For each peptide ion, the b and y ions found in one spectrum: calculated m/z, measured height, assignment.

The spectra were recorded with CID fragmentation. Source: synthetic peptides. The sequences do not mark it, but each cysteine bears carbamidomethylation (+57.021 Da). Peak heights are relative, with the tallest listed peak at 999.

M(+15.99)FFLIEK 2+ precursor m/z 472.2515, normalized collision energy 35
147.113 60 y1
276.155 250 y2
295.111 280 b2
389.239 220 y3
442.180 170 b3
502.324 270 y4
555.264 90 b4
649.392 999 y5
668.348 150 b5
796.460 160 y6
797.390 260 b6

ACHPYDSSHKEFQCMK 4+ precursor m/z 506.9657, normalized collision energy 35
232.075 60 b2
233.597 20 b4++
278.153 50 y2
315.129 10 b5++
352.471 10 b9+++
357.159 10 y5++
369.134 140 b3
369.841 70 y8+++
372.642 50 b6++
395.170 30 b10+++
398.851 40 y9+++
416.158 20 b7++
421.680 50 y6++
427.862 230 y10+++
438.184 70 y3
459.674 20 b8++
466.187 50 b4
485.728 80 y7++
487.207 40 b12+++
520.559 10 y12+++
528.204 10 b9++
529.893 10 b13+++
552.910 999 y13+++
554.257 170 y8++
566.242 40 y4
583.237 20 b14+++
592.251 230 b10++
597.773 60 y9++
598.596 669 y14+++
626.917 30 b15+++
629.250 30 b5
641.289 180 y10++
651.940 300 y15+++
656.772 20 b11++
698.803 170 y11++
713.311 40 y5
730.307 10 b12++
744.277 100 b6
780.334 70 y12++
828.861 170 y13++
831.309 10 b7
842.354 70 y6
970.448 10 y7

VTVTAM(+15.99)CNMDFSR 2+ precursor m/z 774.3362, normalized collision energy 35
262.151 110 y2
300.192 22 b3
385.169 55 y6++
401.239 110 b4
409.219 230 y3
465.184 33 y7++
472.277 88 b5
524.246 340 y4
538.702 165 y8++
574.220 121 y9++
619.312 110 b6
624.744 538 y10++
655.287 165 y5
674.278 999 y11++
724.802 241 y12++
769.330 44 y6
779.343 33 b7
893.386 77 b8
929.360 516 y7
1024.426 154 b9
1076.396 768 y8
1139.453 209 b10
1147.433 615 y9
1248.481 626 y10
1286.521 154 b11
1347.549 88 y11
1373.553 99 b12

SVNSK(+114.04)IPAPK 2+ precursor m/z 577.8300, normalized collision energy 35
187.108 40 b2
244.166 230 y2
301.151 50 b3
315.203 50 y3
315.664 10 b5++
384.242 30 y6++
388.183 30 b4
412.255 889 y4
427.758 50 y7++
456.251 30 b8++
484.780 999 y8++
504.777 30 b9++
525.340 440 y5
534.314 60 y9++
630.321 150 b5
743.405 749 b6
767.477 130 y6
840.457 50 b7
854.509 180 y7
911.495 250 b8
968.552 200 y8
1008.547 30 b9

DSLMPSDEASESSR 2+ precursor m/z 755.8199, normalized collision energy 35
316.150 150 b3
349.183 10 y3
447.191 150 b4
532.728 120 y10++
565.258 30 y5
598.248 120 y11++
636.295 20 y6
654.790 30 y12++
746.303 40 b7
765.337 20 y7
875.345 10 b8
946.382 20 b9
967.396 20 y9
1064.449 999 y10
1162.457 10 b11
1195.490 50 y11

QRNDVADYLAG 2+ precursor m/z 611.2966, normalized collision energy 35
260.160 20 y3
423.224 20 y4
481.720 140 b8++
514.237 40 b4
538.251 709 y5
573.781 999 b10++
684.342 40 b6
708.356 20 y7
799.369 60 b7
962.433 100 b8
1075.517 70 b9

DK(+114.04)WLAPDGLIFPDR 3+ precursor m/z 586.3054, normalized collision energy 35
175.119 10 y1
267.637 100 y4++
324.179 140 y5++
358.172 60 b2
364.690 30 b5++
380.721 10 y6++
387.199 380 y3
409.232 10 y7++
413.216 30 b6++
466.745 10 y8++
470.730 30 b7++
499.241 40 b8++
515.272 619 y9++
534.267 999 y4
544.251 80 b3
550.790 300 y10++
555.783 370 b9++
607.332 20 y11++
612.325 380 b10++
647.351 360 y5
657.336 180 b4
685.859 220 b11++
700.372 60 y12++
728.373 330 b5
940.452 10 b7
997.474 30 b8
1110.558 160 b9
1223.642 30 b10

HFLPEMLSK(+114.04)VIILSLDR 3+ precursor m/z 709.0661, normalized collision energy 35
285.135 180 b2
290.146 60 y2
358.719 30 y6++
378.181 20 b6++
398.219 180 b3
403.230 150 y3
415.261 10 y7++
434.723 40 b7++
464.795 20 y8++
478.239 30 b8++
490.262 789 y4
495.271 30 b4
585.864 130 y9++
599.308 60 b9++
603.346 729 y5
624.314 260 b5
629.380 190 y10++
648.842 240 b10++
685.922 110 y11++
716.430 699 y6
751.442 90 y12++
755.354 360 b6
761.926 210 b12++
818.468 340 b13++
829.514 989 y7
861.984 80 b14++
864.490 190 y14++
868.439 999 b7
918.526 30 b15++
921.032 240 y15++
928.583 420 y8
955.471 340 b8
976.040 110 b16++
994.566 130 y16++
1170.720 30 y9
1197.609 20 b9
1257.753 30 y10
1296.677 30 b10

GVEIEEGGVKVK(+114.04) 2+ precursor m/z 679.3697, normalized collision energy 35
261.156 470 y1
286.140 180 b3
360.224 490 y2
399.224 110 b4
480.261 20 y8++
488.319 899 y3
528.266 170 b5
536.803 90 y9++
587.388 270 y4
601.325 230 y10++
644.409 440 y5
650.859 110 y11++
657.309 300 b6
701.430 999 y6
714.330 130 b7
771.352 150 b8
830.473 689 y7
870.420 569 b9
959.516 659 y8
998.515 150 b10
1072.600 200 y9
1097.584 659 b11
1201.642 40 y10

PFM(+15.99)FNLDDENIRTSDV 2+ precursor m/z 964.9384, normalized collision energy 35
392.164 70 b3
539.232 40 b4
577.294 270 y5
638.804 20 y11++
653.275 50 b5
690.378 70 y6
754.846 70 b12++
766.359 60 b6
769.360 20 y13++
804.421 140 y7
805.369 90 b13++
842.878 40 y14++
848.885 40 b14++
881.386 130 b7
906.399 490 b15++
916.412 70 y15++
933.464 999 y8
996.413 90 b8
1048.491 200 y9
1125.456 30 b9
1163.517 290 y10
1239.499 20 b10
1276.602 140 y11
1352.583 110 b11
1390.645 100 y12
1508.684 20 b12
1537.713 130 y13
1684.748 20 y14